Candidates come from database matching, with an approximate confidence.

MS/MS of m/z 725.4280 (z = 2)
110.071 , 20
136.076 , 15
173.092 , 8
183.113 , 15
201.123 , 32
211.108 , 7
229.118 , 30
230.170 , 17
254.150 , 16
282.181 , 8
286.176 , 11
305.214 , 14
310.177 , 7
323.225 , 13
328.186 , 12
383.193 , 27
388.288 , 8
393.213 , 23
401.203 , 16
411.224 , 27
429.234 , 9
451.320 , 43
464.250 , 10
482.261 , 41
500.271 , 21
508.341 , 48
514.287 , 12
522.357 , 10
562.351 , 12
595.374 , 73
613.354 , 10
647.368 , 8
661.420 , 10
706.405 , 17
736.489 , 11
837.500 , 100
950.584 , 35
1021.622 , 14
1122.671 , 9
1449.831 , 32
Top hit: EVVTAIIESGK(tmtpro)
Probability: 0.99
PTMs: a TMTpro tag on K11; Molecular formula: C58[13C]7H113N13[15N]2O21; Calculated monoisotopic mass: 1448.8411 Da; Precursor mass error: +0.2 ppm; Explained intensity: 67%; Bond coverage: 8 of 10; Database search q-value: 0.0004; Observed mass: 1448.841 Da; Order taken from the database: E1-V2, I7-E8
What each peak is:
| m/z | ion |
|---|---|
| 173.09 | internal-TA |
| 201.12 | a2 |
| 211.11 | b2-H2O |
| 229.12 | b2 |
| 286.18 | internal-TAI |
| 305.21 | tag ion |
| 310.18 | b3-H2O |
| 328.19 | b3 |
| 411.22 | b4-H2O |
| 429.23 | b4 |
| 451.32 | y1 |
| 482.26 | b5-H2O |
| 500.27 | b5 |
| 508.34 | y2 |
| 595.37 | y3 |
| 613.35 | b6 |
| 706.41 | y4-H2O |
| 837.50 | y5 |
| 950.58 | y6 |
| 1021.62 | y7 |
| 1122.67 | y8 |

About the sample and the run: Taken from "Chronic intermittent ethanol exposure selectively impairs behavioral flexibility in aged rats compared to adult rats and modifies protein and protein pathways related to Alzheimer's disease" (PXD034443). The sample comes from Rattus norvegicus. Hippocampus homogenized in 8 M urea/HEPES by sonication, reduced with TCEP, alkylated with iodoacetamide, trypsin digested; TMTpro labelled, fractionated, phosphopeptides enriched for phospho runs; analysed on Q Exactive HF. Experimental condition: material: hippocampus; time: young adult (8 weeks old at start); tmt mix: ethanol gavage and water gavage rats; fraction: 17. The proteins underwent trypsin digestion. MS used: Q Exactive HF.